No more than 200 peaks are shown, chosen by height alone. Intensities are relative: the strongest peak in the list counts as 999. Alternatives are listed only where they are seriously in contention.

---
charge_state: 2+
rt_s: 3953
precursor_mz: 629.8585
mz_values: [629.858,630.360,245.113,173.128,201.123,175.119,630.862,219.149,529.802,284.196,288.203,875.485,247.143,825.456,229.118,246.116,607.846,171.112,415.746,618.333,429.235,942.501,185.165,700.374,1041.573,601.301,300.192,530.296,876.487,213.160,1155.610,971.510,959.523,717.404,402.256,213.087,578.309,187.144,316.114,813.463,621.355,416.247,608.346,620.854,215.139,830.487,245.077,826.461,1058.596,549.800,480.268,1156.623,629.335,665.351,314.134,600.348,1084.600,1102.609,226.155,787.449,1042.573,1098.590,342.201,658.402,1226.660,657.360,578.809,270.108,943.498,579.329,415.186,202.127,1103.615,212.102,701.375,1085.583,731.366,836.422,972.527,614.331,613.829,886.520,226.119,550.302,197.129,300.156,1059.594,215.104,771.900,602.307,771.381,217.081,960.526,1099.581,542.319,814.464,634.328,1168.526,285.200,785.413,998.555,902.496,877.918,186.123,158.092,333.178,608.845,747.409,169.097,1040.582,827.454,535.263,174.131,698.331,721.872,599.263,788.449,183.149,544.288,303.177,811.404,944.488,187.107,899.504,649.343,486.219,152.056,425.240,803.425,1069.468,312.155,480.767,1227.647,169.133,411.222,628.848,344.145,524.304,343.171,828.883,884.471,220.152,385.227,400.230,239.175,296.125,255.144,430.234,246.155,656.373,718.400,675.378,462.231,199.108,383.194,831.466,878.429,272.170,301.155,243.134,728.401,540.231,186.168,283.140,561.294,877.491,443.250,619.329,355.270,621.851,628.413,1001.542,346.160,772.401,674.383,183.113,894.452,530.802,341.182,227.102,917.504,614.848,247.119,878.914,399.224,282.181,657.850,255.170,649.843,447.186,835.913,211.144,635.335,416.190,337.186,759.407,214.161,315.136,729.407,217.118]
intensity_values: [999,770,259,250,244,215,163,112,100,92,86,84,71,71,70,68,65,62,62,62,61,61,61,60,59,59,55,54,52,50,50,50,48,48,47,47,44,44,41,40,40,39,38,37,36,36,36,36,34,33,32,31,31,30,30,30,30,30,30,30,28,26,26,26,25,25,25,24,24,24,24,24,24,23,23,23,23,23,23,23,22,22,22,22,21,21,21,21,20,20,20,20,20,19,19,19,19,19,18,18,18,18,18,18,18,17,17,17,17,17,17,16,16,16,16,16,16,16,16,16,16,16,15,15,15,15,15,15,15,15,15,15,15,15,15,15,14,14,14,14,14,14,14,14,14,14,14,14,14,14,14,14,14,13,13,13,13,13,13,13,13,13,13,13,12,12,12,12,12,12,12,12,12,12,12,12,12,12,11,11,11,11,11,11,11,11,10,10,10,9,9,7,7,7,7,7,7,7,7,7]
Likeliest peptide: TVVELVSEARR
Assignment confidence: 99%
Monoisotopic mass: 1257.7041 Da
Error: -1.3 ppm
Intensity explained: 55%
Cleavages seen: 7 of 10
Species: Ruegeria pomeroyi
Neutral mass: 1257.702 Da
Order not shown by the fragments: T1-V2, S7-E8, A9-R10
What each peak is: 158.092: y_1-NH3, 169.097: internal VS-H2O, 173.128: a_2, 174.131: a_2 13C, 175.119: y_1, 183.113: b_2-H2O, 185.165: internal LV-CO, 186.168: internal LV-CO 13C, 187.107: internal VS, 201.123: b_2, 202.127: b_2 13C, 213.160: internal LV, 214.161: internal LV 13C, 215.139: internal EL-CO, 217.081: internal SE, 229.118: internal VE, 243.134: internal EL, 282.181: b_3-H2O, 300.192: b_3, 301.155: y_5-NH3(2+), 342.201: internal VEL, 385.227: y_3-NH3, 402.256: y_3, 411.222: b_4-H2O, 415.746: y_7(2+), 416.247: y_7(2+) 13C, 429.235: b_4, 480.268: y_8(2+), 480.767: y_8(2+) 13C, 524.304: b_5-H2O, 529.802: y_9(2+), 542.319: b_5, 601.301: y_5-NH3, 602.307: y_5-NH3 13C, 618.333: y_5, 620.854: parent-H2O(2+), 621.355: parent-H2O(2+) 13C, 621.851: parent-H2O(2+) 13C2, 629.858: parent(2+), 630.360: parent(2+) 13C, 630.862: parent(2+) 13C2, 700.374: y_6-NH3, 701.375: y_6-NH3 13C, 717.404: y_6, 813.463: y_7-NH3, 814.464: y_7-NH3 13C, 830.487: y_7, 942.501: y_8-NH3, 943.498: y_8-NH3 13C, 959.523: y_8, 960.526: y_8 13C, 1040.582: y_9-H2O, 1041.573: y_9-NH3, 1042.573: y_9-NH3 13C, 1058.596: y_9, 1059.594: y_9 13C, 1084.600: b_10

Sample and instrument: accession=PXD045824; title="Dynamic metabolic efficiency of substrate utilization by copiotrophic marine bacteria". The study covers Alteromonas macleodii and Ruegeria pomeroyi DSS-3. Recorded for this sample: strain: DSS-3; material: cells; medium: glucose + acetate. The proteins underwent trypsin digestion. Data were collected on Orbitrap Fusion.